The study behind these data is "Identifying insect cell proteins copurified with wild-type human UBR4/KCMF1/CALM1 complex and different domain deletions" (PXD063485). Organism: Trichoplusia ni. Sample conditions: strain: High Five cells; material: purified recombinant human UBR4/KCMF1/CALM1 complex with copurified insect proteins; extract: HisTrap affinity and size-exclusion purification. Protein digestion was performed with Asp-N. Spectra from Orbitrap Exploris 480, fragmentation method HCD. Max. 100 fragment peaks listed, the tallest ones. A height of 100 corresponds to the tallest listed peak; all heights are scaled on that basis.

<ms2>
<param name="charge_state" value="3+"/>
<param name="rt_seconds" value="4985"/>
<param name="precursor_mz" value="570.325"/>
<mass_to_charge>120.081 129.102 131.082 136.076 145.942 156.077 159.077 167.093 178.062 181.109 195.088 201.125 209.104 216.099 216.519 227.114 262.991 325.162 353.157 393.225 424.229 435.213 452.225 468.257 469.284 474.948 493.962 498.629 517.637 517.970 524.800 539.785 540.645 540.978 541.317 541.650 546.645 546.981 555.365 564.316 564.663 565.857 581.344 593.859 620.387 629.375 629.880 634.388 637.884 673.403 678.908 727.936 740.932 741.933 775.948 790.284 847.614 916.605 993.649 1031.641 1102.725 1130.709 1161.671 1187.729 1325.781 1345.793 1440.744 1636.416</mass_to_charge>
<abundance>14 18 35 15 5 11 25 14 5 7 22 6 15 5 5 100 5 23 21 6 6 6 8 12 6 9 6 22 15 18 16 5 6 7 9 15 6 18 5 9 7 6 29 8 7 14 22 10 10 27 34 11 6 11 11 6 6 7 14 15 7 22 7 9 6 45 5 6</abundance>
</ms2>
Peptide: SAGHVDIVRLLIAHHA - 0.99
Modified residues: none
Chemical formula: C76H125N25O20
Monoisotopic mass: 1707.9533 Da
Explained intensity: 63%
Bonds covered: 11 of 15
Source protein: Ankyrin repeat domain-containing protein 17 isoform X1 (LOC113496677, A0A7E5VUF2)
Residues: 272-287
Observed mass: 1707.953 Da
Marked peaks: 131.082 -> a2 | 159.077 -> b2 | 167.093 -> GH-CO internal | 195.088 -> GH internal | 209.104 -> y2-H2O | 216.099 -> b3 | 227.114 -> y2 | 325.162 -> a4 | 353.157 -> b4 | 424.229 -> a5 | 435.213 -> y4 | 452.225 -> b5 | 468.257 -> b9++ | 498.629 -> y13+++ | 517.637 -> y14+++ | 517.970 -> y14+++ iso1 | 524.800 -> b10++ | 541.317 -> y15+++ | 541.650 -> y15+++ iso1 | 564.316 -> parent-H2O+++ | 581.344 -> b11++ | 629.375 -> y11++ | 637.884 -> b12++ | 673.403 -> b13++ | 678.908 -> y12++ | 741.933 -> b14++ | 775.948 -> y14++ | 1161.671 -> b11 | 1345.793 -> b13